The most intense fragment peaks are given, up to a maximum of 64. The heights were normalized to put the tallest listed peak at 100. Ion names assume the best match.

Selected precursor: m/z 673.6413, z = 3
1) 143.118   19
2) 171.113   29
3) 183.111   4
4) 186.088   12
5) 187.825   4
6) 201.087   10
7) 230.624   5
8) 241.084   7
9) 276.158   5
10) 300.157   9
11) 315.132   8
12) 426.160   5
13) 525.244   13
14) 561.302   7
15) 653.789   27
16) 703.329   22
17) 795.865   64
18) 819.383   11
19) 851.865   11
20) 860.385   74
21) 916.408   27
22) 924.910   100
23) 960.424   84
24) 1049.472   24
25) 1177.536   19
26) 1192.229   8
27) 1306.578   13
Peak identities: 276.158 [y2], 561.302 [y4], 819.383 [y6], 1049.472 [y8], 525.244 [y8++], 1177.536 [y9], 1306.578 [y10], 653.789 [y10++], 703.329 [y11++], 795.865 [y13++], 860.385 [y14++], 924.910 [y15++], 960.424 [y16++], 171.113 [b2], 300.157 [b3], 851.865 [y14-NH3++], 916.408 [y15-NH3++], 143.118 [a2], 186.088 [GQ internal], 201.087 [AE internal], 315.132 [EGQ internal]
Peptide: VAEEGQVEQTEEEREEK (0.99)
PTMs: none | Theoretical neutral mass: 2017.9076 Da | Cleavages seen: 11 of 16 | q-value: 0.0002 | Precursor neutral mass: 2017.902 Da

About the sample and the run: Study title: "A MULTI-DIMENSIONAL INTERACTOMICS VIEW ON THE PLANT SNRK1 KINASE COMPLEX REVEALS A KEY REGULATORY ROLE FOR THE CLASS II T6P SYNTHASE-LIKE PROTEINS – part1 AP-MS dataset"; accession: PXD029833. The sample under study is from Arabidopsis thaliana. Digestion of the proteins employed trypsin.